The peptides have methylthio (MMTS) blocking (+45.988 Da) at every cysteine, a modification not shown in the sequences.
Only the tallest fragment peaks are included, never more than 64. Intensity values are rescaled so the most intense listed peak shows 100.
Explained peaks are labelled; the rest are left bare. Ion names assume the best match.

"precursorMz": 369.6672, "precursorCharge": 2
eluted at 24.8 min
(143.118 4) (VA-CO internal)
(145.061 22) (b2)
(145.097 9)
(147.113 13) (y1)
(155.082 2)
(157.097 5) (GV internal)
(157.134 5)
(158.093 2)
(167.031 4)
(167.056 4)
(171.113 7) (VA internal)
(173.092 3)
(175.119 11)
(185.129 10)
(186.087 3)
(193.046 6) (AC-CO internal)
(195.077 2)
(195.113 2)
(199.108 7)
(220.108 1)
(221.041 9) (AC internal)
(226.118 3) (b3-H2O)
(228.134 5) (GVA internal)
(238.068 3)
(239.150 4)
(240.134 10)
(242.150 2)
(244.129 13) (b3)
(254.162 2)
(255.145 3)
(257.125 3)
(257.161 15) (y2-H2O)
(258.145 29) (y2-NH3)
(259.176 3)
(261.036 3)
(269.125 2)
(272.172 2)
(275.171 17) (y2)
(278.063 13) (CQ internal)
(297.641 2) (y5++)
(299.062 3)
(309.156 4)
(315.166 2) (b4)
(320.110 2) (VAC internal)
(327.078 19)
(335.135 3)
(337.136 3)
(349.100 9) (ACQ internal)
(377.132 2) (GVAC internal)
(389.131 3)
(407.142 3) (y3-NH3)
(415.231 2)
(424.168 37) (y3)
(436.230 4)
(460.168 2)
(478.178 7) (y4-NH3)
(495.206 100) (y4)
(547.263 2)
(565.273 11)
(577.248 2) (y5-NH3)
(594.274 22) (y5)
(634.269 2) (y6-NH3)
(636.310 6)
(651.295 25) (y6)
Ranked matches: {"SGVACQK": "99%"}
Modified residues: only the fixed ones | Theoretical neutral mass: 737.3200 Da | Error: -0.2 ppm | Bonds covered: 6 of 6 | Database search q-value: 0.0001 | Species: Mus musculus | Measured neutral mass: 737.320 Da

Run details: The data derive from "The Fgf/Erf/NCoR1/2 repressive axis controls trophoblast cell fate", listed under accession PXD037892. The sample material stems from Mus musculus. Conditions of this sample: strain: TSGFP trophoblast stem cell line; material: trophoblast stem cells; genotype: Tbl1x-3xFlag overexpression; treatment: PD0325901; dose: 3 µM; extract: anti-FLAG co-immunoprecipitation of nuclear extract, on-bead digest; method: Orbitrap Fusion Lumos. The sample was digested using trypsin. Note that fragmentation was by HCD.